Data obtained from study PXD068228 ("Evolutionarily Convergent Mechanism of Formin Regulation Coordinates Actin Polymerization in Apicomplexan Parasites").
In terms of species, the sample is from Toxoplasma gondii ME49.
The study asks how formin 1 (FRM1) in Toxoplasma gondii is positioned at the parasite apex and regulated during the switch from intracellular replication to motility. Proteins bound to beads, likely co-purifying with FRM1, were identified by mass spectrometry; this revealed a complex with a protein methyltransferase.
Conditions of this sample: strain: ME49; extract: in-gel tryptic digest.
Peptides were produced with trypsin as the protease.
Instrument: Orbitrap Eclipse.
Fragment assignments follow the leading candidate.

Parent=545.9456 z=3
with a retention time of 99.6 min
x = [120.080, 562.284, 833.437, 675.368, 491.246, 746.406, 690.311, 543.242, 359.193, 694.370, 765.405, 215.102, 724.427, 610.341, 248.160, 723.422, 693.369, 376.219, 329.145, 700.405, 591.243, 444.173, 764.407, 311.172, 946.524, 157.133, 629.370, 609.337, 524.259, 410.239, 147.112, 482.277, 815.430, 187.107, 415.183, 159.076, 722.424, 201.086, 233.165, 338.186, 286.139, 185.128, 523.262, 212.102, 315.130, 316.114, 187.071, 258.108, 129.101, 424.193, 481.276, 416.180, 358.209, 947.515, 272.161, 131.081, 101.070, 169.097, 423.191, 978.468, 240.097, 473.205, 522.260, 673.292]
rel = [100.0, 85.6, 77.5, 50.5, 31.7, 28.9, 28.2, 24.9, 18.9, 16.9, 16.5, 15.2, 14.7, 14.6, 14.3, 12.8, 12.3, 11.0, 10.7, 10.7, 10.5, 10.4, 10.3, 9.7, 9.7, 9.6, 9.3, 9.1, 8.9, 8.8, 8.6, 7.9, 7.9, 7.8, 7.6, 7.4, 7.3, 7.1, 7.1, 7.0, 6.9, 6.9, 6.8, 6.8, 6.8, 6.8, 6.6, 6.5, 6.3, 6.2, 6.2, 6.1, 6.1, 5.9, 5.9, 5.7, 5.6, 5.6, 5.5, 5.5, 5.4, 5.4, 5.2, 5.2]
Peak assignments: 147.112 y1, 248.160 y2, 376.219 y3, 491.246 y4, 562.284 y5, 675.368 y6, 338.186 y6 2+, 746.406 y7, 833.437 y8, 946.524 y9, 215.102 b2, 286.139 b3, 415.183 b4, 543.242 b5, 690.311 b6, 129.101 y1-H2O, 358.209 y3-H2O, 359.193 y3-NH3, 815.430 y8-H2O, 187.107 a2, 131.081 internal-SA-CO, 157.133 internal-AL-CO, 159.076 internal-SA, 185.128 internal-AL, 187.071 internal-DA, 201.086 internal-AE, 240.097 internal-EQ-H2O, 258.108 internal-EQ, 272.161 internal-LSA, 315.130 internal-ADQ, 316.114 internal-DAE, 329.145 internal-AEQ, 416.180 internal-ADQT, 444.173 internal-DAEQ, 101.070 immonium Q, 120.080 immonium F
Candidate: VDAEQFLSALADQTK, confident, 99%
Calculated mass: 1634.8152 Da | Error: -0.1 ppm | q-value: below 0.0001 | Source protein: Cyclin-dependent kinase 2 homolog (TGME49_304970, A0A125YUD2) | Protein positions: 1344-1358 | Species: Toxoplasma gondii | Neutral mass: 1634.815 Da | Residues the ladder does not order: V1-D2
Probable second peptide in the scan: NPVVAQLFAGIVM(ox)EK, 3+, precursor 544.63. Ions: 212.102 b2, 311.172 b3, 410.239 b4, 423.191 y3, 481.276 b5, 522.260 y4, 609.337 b6, 722.424 b7